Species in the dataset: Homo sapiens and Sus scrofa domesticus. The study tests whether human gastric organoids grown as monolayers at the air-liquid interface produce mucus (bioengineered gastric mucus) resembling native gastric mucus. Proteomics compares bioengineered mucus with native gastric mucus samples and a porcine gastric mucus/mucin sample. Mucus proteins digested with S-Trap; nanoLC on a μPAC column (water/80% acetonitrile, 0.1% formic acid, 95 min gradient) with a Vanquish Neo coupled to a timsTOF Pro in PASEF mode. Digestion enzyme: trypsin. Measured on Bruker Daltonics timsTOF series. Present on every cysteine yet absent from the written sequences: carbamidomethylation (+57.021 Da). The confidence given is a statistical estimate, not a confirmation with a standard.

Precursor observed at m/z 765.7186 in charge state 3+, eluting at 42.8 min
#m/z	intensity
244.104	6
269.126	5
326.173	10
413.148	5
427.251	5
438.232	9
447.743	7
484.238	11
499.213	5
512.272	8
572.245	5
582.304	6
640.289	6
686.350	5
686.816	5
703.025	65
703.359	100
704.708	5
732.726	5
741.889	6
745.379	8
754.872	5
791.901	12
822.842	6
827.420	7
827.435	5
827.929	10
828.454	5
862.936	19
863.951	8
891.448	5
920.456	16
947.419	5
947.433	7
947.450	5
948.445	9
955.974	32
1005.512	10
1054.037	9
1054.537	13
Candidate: TSPVADAAGWVDVDKETLQHR - strong, 90%
Mods: none
Calculated monoisotopic mass: 2294.1291 Da
Precursor mass error: +2.1 ppm
Explained intensity: 65%
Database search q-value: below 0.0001
Precursor neutral mass: 2294.134 Da
Fragment annotation: {"y13++": 791.901, "y14++": 827.420, "y15++": 862.936, "y16++": 920.456, "y17++": 955.974, "y18++": 1005.512, "y19++": 1054.037, "y19+++": 703.025, "y7-NH3++": 447.743, "y12-NH3++": 754.872, "y17-NH3++": 947.450, "b5-H2O": 438.232, "y19+++ isotope": 703.359, "y19++ isotope": 1054.537}